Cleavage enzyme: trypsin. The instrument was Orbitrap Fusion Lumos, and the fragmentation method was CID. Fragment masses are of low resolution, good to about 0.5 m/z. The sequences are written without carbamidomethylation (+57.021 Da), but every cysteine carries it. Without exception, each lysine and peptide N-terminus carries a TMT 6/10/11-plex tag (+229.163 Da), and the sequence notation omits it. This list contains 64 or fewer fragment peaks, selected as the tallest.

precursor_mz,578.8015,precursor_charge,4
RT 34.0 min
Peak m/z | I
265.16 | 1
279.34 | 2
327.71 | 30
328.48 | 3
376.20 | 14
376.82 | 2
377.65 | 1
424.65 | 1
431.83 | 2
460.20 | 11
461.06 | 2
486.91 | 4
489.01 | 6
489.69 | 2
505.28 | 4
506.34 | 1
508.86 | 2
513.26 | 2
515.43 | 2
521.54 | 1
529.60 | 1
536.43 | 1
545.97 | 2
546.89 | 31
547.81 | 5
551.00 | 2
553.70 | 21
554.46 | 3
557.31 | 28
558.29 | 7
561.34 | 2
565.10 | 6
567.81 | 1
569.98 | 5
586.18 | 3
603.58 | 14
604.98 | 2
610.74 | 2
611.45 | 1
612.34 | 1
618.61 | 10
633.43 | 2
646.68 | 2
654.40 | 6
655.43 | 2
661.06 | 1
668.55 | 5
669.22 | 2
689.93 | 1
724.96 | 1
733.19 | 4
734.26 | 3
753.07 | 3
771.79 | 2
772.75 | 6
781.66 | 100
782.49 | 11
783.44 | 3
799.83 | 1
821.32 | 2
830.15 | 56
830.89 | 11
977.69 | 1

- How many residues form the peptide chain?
  Its length is 14 residues.

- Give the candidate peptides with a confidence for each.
  1) DDPPPPEDDENKEK	firm, 99%

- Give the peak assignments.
  376.20 y1+; 505.28 y2+; 781.66 y9++; 830.15 y10++; 618.61 y12+++; 460.20 b2+; 557.31 b3+; 654.40 b4+; 327.71 b4++; 546.89 b8++; 553.70 y10+++ or y5++; 461.06 b2+ isotope; 506.34 y2+ isotope; 558.29 b3+ isotope; 655.43 b4+ isotope

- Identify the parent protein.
  S-phase kinase-associated protein 1 (SKP1, P63208), residues 67 to 80.